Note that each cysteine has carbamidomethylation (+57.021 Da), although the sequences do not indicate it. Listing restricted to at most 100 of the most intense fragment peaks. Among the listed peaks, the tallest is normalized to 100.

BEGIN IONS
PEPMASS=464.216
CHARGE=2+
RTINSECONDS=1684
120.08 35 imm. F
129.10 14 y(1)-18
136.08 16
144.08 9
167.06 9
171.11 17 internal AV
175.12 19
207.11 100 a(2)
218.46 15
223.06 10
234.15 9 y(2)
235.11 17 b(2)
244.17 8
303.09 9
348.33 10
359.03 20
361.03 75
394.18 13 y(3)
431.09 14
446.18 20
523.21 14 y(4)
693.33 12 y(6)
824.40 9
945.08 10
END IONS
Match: SFAVECSK
ID confidence: 95%
Calculated mass: 926.4168 Da
Cleavages seen: 4 of 7
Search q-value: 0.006
Protein: Protein transport protein sec24 (sec24, Q4WLP1)
Residues: 494-501
Taxon: Aspergillus fumigatus
Neutral mass: 926.417 Da
Order not shown by the fragments: S1-F2, A3-V4, S7-K8

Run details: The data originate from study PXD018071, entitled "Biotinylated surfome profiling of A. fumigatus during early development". This one is from Aspergillus fumigatus CEA10. The sample: strain: CEA10; extract: SDS buffer extract. The proteins were cleaved with trypsin. MS/MS acquired on Q Exactive HF.